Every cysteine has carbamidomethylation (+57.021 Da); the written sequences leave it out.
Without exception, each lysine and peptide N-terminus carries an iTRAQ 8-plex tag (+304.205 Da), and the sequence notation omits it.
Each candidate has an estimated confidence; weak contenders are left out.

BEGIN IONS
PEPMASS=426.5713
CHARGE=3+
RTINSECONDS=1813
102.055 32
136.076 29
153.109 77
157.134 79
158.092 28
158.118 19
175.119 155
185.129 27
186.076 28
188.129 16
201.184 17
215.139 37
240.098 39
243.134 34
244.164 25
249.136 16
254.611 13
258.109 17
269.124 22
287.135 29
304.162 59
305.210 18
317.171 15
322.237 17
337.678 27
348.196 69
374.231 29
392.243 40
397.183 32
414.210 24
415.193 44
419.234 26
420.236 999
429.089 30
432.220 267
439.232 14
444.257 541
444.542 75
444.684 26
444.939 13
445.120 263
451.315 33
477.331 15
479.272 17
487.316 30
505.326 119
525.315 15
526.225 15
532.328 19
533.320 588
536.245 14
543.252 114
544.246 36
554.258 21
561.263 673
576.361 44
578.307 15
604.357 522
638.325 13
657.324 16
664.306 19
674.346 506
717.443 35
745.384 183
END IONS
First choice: DIAIEQER
Confidence: very high, 99%
Other possibilities: none close
Chemical formula: C47[13C]7H92N15[15N]O19
Explained intensity: 75%
Bonds covered: 7 of 7
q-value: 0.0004
Protein match: Protein-tyrosine kinase 2-beta (Ptk2b, P70600)
Protein positions: 688-695
Precursor neutral mass: 1276.692 Da
Order not fixed by the main ion series: none
Fragment assignments: 102.06 is imm E; 157.13 is internal IA-28; 158.09 is y1-17; 175.12 is y1; 185.13 is internal IA; 215.14 is internal IE-28; 240.10 is internal EQ-18; 243.13 is internal IE; 249.14 is y6^3; 258.11 is internal EQ; 287.14 is y2-17; 304.16 is y2; 305.21 is whole tag; 337.68 is y5^2; 392.24 is a1; 414.21 is y3-18; 415.19 is y3-17; 420.24 is b1; 432.22 is y3; 505.33 is a2; 533.32 is b2; 543.25 is y4-18; 544.25 is y4-18+i; 561.26 is y4; 576.36 is a3; 604.36 is b3; 657.32 is y5-17; 674.35 is y5; 717.44 is b4; 745.38 is y6

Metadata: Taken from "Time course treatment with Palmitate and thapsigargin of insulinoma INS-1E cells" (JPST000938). The sample derives from Rattus rattus. Experimental condition: material: INS-1E insulinoma cells; strain: INS-1E. Digestion enzyme: trypsin. Recorded with HCD fragmentation (instrument: LTQ Orbitrap Velos).